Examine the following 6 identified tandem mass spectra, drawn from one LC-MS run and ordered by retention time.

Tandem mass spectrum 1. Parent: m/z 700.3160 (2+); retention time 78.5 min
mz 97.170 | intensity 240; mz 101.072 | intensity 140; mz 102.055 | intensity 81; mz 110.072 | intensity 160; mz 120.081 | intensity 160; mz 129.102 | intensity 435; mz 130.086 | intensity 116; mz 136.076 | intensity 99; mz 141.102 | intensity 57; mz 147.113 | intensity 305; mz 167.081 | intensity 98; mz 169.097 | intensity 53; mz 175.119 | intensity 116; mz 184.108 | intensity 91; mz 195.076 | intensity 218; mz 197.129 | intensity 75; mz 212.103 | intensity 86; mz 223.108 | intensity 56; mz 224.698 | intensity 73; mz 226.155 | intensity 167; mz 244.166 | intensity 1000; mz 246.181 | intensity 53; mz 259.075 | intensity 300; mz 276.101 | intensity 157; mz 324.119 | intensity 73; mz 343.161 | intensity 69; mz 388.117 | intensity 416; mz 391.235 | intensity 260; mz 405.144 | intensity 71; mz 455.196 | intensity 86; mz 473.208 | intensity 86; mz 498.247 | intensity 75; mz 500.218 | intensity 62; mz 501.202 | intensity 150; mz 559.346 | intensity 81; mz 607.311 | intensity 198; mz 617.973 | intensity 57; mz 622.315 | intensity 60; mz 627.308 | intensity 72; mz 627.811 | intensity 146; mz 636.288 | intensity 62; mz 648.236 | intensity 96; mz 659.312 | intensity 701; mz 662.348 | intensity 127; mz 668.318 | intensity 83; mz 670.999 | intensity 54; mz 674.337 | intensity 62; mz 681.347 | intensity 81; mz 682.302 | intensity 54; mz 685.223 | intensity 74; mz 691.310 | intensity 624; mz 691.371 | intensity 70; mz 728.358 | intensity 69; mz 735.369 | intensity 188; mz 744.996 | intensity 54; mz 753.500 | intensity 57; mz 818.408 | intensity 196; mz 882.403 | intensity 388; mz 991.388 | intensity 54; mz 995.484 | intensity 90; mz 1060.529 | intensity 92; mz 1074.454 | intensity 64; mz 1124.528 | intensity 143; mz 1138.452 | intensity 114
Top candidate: QM[Oxidation]EIM[Oxidation]QSEFPK [firm]
Modified residues: oxidation on M2 and oxidation on M5; Formula: C59H94N14O21S2; Mass error: +1.1 ppm; Cleavages seen: 9 of 10; Precursor neutral mass: 1398.617 Da
Annotation:
101.072 → a1
102.055 → Imm-E
120.081 → Imm-F
129.102 → y1-H2O
130.086 → y1-NH3
147.113 → y1
212.103 → b2-CH4SO
226.155 → y2-H2O
244.166 → y2
259.075 → b2-NH3
276.101 → b2
388.117 → b3-NH3
391.235 → y3
405.144 → b3
498.247 → y8++
500.218 → b4-H2O
501.202 → b4-NH3
607.311 → y5
636.288 → y10++
648.236 → b5-NH3
668.318 → prec-CH4SO++
691.310 → prec-H2O++
735.369 → y6
818.408 → y7-CH4SO
882.403 → y7
991.388 → b8-H2O
995.484 → y8
1060.529 → y9-CH4SO
1124.528 → y9
1138.452 → b9-H2O

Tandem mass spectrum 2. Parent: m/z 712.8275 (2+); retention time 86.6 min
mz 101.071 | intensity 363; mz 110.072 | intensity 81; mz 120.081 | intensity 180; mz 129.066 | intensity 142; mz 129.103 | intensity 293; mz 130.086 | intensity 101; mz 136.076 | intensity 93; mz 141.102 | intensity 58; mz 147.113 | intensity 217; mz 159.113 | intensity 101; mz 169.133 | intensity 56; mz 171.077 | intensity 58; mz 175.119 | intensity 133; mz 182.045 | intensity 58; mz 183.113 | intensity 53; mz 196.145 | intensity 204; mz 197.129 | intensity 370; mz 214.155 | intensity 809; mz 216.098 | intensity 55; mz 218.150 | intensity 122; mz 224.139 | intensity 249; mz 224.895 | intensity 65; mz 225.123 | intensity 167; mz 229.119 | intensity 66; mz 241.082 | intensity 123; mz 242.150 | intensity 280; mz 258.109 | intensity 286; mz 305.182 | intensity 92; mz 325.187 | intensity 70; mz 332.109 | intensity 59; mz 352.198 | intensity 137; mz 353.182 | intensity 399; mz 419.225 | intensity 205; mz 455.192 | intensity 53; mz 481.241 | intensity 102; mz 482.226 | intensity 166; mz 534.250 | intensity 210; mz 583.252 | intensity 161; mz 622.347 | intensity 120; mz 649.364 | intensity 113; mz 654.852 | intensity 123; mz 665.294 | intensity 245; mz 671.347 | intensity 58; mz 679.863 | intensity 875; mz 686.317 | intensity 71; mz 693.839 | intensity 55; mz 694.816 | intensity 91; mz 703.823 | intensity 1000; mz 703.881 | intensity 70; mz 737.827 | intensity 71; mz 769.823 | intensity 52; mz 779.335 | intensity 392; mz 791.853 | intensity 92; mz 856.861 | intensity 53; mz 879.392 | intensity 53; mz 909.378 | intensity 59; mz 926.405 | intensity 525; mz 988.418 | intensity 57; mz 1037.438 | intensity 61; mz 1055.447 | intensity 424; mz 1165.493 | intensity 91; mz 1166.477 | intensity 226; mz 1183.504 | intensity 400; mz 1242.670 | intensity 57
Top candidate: QIQEFNMDNSAK [firm]
Modified residues: none; Formula: C59H93N17O22S; Mass error: +0.2 ppm; Cleavages seen: 10 of 11; Precursor neutral mass: 1423.640 Da
Annotation:
101.071 → a1
120.081 → Imm-F
129.103 → y1-H2O
130.086 → y1-NH3
147.113 → y1
214.155 → a2
218.150 → y2
224.139 → b2-H2O
225.123 → b2-NH3
242.150 → b2
258.109 → int(QE)
305.182 → y3
352.198 → b3-H2O
353.182 → b3-NH3
419.225 → y4
455.192 → y8-NH3++
481.241 → b4-H2O
482.226 → b4-NH3
534.250 → y5
583.252 → y10-H2O++
665.294 → y6
703.823 → prec-H2O++
779.335 → y7
909.378 → y8-NH3
926.405 → y8
988.418 → b8-H2O
1037.438 → y9-H2O
1055.447 → y9
1165.493 → y10-H2O
1166.477 → y10-NH3
1183.504 → y10

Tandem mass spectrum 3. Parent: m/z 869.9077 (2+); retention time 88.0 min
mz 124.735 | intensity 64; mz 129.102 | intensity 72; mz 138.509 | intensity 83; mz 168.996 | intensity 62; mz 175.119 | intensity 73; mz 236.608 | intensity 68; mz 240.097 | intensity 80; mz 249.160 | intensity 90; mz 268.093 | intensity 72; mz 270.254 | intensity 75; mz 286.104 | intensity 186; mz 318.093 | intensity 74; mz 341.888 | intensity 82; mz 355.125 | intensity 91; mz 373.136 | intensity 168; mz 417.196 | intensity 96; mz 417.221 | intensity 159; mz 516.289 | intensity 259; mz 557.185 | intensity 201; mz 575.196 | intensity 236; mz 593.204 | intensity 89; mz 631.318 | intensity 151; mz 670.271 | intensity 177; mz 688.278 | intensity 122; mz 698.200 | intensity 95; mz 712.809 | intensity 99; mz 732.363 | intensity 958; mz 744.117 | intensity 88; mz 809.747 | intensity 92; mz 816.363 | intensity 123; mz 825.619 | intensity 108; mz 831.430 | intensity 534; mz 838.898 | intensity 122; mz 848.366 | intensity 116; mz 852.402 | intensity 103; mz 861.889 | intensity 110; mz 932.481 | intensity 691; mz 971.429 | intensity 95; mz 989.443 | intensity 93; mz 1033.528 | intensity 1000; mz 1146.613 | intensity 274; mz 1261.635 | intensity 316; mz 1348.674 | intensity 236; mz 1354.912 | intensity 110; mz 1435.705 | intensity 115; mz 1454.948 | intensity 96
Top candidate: ESSSSDLTTVTDVQNR [firm]
Modified residues: none; Formula: C68H115N21O32; Mass error: -0.5 ppm; Cleavages seen: 12 of 15; Precursor neutral mass: 1737.801 Da
Annotation:
175.119 → y1
286.104 → b3-H2O
373.136 → b4-H2O
417.196 → int(SDLT)
417.221 → y3
516.289 → y4
575.196 → b6-H2O
593.204 → b6
631.318 → y5
688.278 → b7-H2O
732.363 → y6
831.430 → y7
932.481 → y8
989.443 → b10-H2O
1033.528 → y9
1146.613 → y10
1261.635 → y11
1348.674 → y12
1435.705 → y13

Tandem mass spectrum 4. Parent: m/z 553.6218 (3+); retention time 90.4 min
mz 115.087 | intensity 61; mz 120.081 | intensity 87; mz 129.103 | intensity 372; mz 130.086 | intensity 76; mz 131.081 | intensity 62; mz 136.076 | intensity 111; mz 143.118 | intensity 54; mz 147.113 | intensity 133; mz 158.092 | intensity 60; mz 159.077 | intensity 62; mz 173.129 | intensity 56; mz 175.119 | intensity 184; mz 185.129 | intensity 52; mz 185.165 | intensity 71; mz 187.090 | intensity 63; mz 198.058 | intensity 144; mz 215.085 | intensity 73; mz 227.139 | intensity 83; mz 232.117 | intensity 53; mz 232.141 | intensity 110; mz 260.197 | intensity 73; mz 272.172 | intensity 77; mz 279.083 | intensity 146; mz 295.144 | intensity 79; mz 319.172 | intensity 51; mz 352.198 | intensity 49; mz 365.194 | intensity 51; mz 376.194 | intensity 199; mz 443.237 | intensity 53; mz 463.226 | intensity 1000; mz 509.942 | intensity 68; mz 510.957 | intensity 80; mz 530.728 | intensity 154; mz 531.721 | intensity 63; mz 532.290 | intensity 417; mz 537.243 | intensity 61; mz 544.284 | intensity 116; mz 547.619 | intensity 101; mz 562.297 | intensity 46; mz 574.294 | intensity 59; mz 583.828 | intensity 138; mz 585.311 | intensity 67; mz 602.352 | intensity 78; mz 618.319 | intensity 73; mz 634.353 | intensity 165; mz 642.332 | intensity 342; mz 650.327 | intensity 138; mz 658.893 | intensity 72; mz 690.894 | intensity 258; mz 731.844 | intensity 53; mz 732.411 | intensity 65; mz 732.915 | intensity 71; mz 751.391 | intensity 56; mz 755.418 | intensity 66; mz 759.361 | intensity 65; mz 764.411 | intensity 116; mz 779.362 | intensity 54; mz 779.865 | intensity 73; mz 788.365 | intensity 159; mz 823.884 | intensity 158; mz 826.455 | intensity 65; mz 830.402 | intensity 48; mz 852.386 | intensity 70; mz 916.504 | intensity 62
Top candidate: MM[Oxidation]LTHLVVRPGM[Oxidation]GGK [good]; or M[Oxidation]MLTHLVVRPGM[Oxidation]GGK [speculative]
These differ only in where the modification sits.
Modified residues: oxidation on M2 and oxidation on M12; Formula: C70H123N21O19S3; Mass error: -1.8 ppm; Cleavages seen: 7 of 14; Precursor neutral mass: 1657.844 Da
Annotation, taking the likeliest candidate:
129.103 → y1-H2O
130.086 → y1-NH3
131.081 → y3++
147.113 → y1
215.085 → b2-CH4SO
279.083 → b2
509.942 → y14+++
532.290 → prec-CH4SO+++
547.619 → prec-H2O+++
583.828 → y11++
602.352 → y12-CH4SO++
634.353 → y12++
658.893 → y13-CH4SO++
690.894 → y13++
732.411 → y14-CH4SO++
732.915 → y14-CH4SO++ iso1
764.411 → y14++
916.504 → y9

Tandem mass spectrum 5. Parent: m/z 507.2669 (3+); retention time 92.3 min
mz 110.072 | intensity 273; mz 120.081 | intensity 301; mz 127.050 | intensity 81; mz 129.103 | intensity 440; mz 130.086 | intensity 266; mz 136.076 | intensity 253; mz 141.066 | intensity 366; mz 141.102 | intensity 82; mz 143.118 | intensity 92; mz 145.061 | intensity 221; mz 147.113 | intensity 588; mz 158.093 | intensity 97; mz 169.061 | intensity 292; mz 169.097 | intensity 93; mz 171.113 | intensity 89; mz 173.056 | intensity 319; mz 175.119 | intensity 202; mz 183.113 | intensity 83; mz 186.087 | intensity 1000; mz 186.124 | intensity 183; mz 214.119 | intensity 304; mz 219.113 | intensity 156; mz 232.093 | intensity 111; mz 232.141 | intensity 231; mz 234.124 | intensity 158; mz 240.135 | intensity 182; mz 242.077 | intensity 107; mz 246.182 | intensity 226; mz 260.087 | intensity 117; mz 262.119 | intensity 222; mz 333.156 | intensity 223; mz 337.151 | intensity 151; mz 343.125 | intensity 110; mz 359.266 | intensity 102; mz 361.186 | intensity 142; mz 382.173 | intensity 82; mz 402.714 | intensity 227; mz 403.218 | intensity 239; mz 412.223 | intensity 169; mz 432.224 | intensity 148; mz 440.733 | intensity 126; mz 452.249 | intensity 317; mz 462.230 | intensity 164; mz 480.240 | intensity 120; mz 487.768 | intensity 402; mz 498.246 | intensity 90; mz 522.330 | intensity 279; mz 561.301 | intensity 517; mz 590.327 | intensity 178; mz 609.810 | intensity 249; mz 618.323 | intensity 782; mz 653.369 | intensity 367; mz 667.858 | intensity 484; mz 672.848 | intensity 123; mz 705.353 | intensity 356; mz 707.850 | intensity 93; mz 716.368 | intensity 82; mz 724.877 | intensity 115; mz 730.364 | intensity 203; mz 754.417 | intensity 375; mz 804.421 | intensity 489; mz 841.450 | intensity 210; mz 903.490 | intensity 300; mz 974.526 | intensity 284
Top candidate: ANVNFAVVDKTEGR [firm]
Modified residues: none; Formula: C65H106N20O22; Mass error: -0.1 ppm; Cleavages seen: 13 of 13; Precursor neutral mass: 1518.779 Da
Annotation:
120.081 → Imm-F
143.118 → int(AV-CO)
158.093 → a2
169.061 → b2-NH3
171.113 → int(AV)
175.119 → y1
186.087 → b2
186.124 → int(NV-CO)
214.119 → int(NV)
219.113 → int(FA)
232.141 → y2
234.124 → int(NF-CO)
262.119 → int(NF)
333.156 → int(NFA)
361.186 → y3
382.173 → b4-NH3
402.714 → y7++
432.224 → int(VNFA)
452.249 → y8++
462.230 → y4
487.768 → y9++
561.301 → y10++
590.327 → y5
609.810 → y11-NH3++
618.323 → y11++
667.858 → y12++
705.353 → y6
716.368 → b7
724.877 → y13++
804.421 → y7
903.490 → y8
974.526 → y9

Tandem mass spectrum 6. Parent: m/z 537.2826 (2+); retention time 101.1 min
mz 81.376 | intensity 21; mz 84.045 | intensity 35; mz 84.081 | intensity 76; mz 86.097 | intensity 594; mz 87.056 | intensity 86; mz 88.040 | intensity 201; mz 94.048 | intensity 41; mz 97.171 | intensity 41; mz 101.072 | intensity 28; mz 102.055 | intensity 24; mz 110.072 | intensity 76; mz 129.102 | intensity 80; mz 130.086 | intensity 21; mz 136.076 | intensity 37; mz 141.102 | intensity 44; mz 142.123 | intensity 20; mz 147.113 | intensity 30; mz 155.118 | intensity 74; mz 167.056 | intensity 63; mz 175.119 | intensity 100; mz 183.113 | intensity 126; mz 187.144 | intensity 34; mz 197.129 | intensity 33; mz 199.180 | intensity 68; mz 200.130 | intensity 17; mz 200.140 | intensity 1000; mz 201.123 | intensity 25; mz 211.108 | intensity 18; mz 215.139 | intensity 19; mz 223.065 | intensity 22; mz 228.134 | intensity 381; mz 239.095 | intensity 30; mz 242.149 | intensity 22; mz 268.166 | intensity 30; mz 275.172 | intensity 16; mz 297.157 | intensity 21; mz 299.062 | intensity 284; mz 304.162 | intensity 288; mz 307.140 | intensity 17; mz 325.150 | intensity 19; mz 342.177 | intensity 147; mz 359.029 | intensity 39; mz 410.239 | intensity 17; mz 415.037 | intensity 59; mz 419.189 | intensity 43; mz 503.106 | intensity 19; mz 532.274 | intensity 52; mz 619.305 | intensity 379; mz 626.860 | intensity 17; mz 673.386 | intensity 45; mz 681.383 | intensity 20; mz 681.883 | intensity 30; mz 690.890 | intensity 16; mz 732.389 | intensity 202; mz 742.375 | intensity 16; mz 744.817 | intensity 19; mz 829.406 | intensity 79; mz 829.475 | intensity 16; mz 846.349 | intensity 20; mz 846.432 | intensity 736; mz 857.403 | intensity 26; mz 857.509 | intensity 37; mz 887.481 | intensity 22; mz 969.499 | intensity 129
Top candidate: NINISIDER [firm]
Modified residues: none; Formula: C44H76N14O17; Mass error: -0.6 ppm; Cleavages seen: 7 of 8; Precursor neutral mass: 1072.551 Da
Annotation:
84.045 → Imm-E-H2O
86.097 → Imm-L/I
87.056 → a1
88.040 → Imm-D
102.055 → Imm-E
175.119 → y1
183.113 → int(IS-H2O)
200.140 → a2
201.123 → int(IS)
211.108 → b2-NH3
228.134 → b2
304.162 → y2
325.150 → b3-NH3
342.177 → b3
419.189 → y3
532.274 → y4
619.305 → y5
732.389 → y6
829.406 → y7-NH3
846.432 → y7

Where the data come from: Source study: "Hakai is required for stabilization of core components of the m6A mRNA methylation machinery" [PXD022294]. The sample material stems from Drosophila melanogaster. Recorded for this sample: strain: S2R+; material: cells; genotype: control knockdown (lacZ dsRNA). Digestion protease: trypsin. The instrument in this experiment was Q Exactive Plus; ions were fragmented by HCD.